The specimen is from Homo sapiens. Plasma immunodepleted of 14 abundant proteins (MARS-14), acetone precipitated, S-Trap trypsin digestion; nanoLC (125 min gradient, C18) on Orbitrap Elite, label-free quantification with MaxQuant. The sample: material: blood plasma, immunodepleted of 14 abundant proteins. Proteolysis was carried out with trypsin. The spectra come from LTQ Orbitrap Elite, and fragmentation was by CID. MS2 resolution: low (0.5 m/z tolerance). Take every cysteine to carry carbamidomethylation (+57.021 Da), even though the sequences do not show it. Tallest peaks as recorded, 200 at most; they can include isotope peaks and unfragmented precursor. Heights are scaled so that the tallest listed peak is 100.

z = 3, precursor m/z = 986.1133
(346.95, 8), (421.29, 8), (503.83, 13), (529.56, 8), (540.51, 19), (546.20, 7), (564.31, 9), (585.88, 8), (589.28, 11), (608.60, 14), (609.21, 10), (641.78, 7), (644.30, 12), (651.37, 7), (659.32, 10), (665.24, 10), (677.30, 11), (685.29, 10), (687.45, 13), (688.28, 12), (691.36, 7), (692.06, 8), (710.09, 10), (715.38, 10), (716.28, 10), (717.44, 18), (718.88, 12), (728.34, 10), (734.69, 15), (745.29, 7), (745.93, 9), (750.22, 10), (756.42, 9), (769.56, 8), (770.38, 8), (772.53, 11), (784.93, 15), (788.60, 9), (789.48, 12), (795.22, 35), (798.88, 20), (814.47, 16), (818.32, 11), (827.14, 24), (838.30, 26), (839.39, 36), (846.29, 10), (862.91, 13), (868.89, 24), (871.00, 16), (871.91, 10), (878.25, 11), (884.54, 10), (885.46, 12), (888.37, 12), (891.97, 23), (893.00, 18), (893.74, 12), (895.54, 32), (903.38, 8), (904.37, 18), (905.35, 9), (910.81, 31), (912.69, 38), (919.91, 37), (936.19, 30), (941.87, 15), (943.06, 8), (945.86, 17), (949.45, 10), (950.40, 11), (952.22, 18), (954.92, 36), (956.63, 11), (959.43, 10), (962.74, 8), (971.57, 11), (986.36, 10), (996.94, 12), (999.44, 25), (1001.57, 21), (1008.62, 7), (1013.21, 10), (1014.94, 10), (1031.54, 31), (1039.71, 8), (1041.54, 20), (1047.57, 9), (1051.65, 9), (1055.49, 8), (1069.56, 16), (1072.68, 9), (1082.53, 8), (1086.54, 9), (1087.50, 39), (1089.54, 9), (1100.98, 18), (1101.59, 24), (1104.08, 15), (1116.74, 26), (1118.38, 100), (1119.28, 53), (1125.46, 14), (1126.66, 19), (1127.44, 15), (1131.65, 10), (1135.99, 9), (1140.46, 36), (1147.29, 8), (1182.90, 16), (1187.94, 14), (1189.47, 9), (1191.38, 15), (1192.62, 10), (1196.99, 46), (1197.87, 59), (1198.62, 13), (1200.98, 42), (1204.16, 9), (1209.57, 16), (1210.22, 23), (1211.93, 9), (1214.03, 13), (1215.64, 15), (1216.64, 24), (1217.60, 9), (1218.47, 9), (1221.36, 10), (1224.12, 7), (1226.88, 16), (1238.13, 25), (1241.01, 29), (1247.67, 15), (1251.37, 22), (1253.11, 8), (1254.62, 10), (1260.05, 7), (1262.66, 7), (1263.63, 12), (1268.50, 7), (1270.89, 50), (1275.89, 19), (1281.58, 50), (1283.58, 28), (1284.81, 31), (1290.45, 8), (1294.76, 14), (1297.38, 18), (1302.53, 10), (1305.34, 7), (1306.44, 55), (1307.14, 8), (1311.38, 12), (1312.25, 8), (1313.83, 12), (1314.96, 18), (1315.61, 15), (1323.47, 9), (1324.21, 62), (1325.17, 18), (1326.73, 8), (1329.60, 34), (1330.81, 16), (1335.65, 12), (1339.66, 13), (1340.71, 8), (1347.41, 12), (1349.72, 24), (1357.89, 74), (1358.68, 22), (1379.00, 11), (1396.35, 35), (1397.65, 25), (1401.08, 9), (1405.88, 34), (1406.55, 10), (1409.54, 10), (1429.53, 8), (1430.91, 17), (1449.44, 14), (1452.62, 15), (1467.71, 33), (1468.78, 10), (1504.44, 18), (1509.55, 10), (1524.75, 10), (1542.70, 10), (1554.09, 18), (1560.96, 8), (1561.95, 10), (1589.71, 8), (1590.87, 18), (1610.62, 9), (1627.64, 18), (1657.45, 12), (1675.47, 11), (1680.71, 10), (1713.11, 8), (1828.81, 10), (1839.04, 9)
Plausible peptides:
- ELSSFID(-h2o)KGQELCADYSENTFTEYK, 0.85
- something unlisted, 0.15
Modifications: dehydration on D7 | Calculated monoisotopic mass: 2955.3120 Da | Precursor mass error: +2.0 ppm | Share of listed intensity explained: 27% | Observed mass: 2955.318 Da | Order not shown by the fragments: E1-L2, D7-G9, E18-T20, F21-T22
Labelled peaks:
1118.38  y9
1357.89  y23 2+
1324.21  b23 2+
1119.28  y9 isotope
1270.89  y21 2+
1281.58  y10
1196.99  y20 2+
1087.50  b10
919.91  b16 2+
1140.46  y19 2+
1396.35  y11
1329.60  b12
1405.88  b24 2+
1467.71  y12
1031.54  y8
999.44  y16 2+
1216.64  b11
1627.64  y13
871.00  y14 2+
814.47  y13 2+
687.45  y5
677.30  b6
659.32  b6-H2O
959.43  b9
1468.78  y12 isotope
1217.60  b11 isotope
564.31  b5
1260.05  b22 2+
546.20  b5-H2O
745.29  b13 2+